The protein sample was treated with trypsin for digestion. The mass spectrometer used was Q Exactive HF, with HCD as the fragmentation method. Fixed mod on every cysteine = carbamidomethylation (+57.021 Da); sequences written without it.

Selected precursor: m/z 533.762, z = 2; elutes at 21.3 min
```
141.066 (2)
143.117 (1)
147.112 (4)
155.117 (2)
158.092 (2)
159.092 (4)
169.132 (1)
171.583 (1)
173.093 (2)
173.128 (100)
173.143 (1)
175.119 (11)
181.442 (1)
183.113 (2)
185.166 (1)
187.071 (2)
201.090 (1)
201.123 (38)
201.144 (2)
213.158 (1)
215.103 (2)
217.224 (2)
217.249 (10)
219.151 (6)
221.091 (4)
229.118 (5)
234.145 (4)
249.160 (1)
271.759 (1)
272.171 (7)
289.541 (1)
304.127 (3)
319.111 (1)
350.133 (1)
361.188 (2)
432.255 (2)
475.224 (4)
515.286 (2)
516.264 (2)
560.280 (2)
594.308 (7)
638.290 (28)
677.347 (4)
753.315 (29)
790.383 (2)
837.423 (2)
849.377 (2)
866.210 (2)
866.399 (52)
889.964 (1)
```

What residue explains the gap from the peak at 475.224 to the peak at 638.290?
The residue matching the gap of 163.066 is tyrosine (Y), residue mass 163.063.

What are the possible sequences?
* TVIDYNGER	0.99

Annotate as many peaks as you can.
y1 +R 175.119; y4 +NGE 475.224; y5 +Y 638.290; y6 +D 753.315; y7 +I 866.399; b2 +TV 201.123; y1-NH3 158.092; y7-NH3 849.377; b2-H2O 183.113; a2 173.128; VI-CO internal 185.166; GE internal 187.071; VI internal 213.158; ID internal 229.118

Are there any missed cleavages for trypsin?
No missed sites.

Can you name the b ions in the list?
b2.

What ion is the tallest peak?
The ion a2 accounts for m/z 173.128: the first 2 residues (TV), charge 1+, minus CO.